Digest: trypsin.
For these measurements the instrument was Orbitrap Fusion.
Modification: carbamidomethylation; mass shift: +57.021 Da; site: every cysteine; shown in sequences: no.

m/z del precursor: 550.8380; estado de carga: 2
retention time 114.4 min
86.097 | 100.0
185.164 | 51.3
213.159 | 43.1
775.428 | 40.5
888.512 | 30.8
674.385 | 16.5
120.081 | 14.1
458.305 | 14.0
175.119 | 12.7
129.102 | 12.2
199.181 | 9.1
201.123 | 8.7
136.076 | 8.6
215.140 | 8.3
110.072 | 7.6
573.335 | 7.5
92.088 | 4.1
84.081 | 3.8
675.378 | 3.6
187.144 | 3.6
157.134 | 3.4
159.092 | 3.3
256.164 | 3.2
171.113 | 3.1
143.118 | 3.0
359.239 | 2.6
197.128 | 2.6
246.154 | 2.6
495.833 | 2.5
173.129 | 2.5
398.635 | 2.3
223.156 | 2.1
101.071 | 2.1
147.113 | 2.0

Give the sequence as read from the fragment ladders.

Taking the precursor at m/z 550.8380 with its charge of 2+, we get a neutral mass of 1099.661 Da.

y ions, from the C-terminus, starting at water plus a proton (19.018):
y1 175.119: +156.101 = R
y2 246.154: +71.035 = A
y3 359.239: +113.085 = L/I
y4 458.305: +99.066 = V
y5 573.335: +115.030 = D
y6 674.385: +101.050 = T
y7 775.428: +101.043 = T
y8 888.512: +113.084 = L/I
Last y ion to whole peptide (MH+): 212.16 = perhaps L/I + V (order unknown)

Combined: {212.16}LTTDVLAR. These steps give only the mass of each gap. L stands for leucine or isoleucine, which have the same mass.

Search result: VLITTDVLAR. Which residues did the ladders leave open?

212.16 = VL (calculated 212.152)
Peptide mass: 1099.660 Da (calculated).

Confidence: 0.99
Ion assignments:
86.097 → imm. L/I
175.119 → y1
185.164 → a2
187.144 → int(IT-CO)
197.128 → int(IT-H2O)
213.159 → b2
215.140 → int(IT)
246.154 → y2
359.239 → y3
458.305 → y4
573.335 → y5
674.385 → y6
775.428 → y7
888.512 → y8